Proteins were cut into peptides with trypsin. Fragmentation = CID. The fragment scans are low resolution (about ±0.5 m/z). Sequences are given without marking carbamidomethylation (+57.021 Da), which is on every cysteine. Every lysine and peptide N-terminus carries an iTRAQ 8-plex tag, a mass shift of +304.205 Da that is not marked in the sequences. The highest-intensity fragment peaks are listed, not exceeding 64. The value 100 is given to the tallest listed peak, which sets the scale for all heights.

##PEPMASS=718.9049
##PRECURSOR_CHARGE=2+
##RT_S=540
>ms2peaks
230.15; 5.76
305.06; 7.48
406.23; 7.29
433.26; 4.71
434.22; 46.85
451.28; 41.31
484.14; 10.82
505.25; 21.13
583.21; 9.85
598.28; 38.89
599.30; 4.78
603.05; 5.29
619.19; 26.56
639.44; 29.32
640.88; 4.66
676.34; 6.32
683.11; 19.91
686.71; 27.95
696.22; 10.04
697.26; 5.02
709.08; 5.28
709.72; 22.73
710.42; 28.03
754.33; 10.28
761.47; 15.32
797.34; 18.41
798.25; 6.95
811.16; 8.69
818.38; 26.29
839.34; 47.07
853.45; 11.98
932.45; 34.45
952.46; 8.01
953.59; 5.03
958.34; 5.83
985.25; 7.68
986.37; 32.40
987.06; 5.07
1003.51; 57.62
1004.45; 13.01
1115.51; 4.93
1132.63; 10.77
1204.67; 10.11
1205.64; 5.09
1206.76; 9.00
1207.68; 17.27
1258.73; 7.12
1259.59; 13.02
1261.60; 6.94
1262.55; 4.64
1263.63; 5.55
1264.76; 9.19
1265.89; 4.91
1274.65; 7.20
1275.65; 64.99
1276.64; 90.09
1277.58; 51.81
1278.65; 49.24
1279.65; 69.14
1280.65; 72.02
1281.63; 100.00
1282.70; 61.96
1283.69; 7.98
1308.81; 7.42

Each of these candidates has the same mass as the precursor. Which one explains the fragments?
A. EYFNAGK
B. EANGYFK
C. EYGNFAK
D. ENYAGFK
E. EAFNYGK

Candidate B. Matched b and y ions stand at 4 for A, 12 for B, 4 for C, 6 for D and 6 for E.

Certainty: 0.99
Fragment ions: a1 (406.23), y1-H2O (433.26), b1 (434.22), y1 (451.28), b2 (505.25), y2 (598.28), y2 iso1 (599.30), b3 (619.19), b4 (676.34), p-H2O²⁺ (709.72), y3 (761.47), y4 (818.38), b5 (839.34), y5 (932.45), a6 (958.34), b6 (986.37), y6 (1003.51), y6 iso1 (1004.45)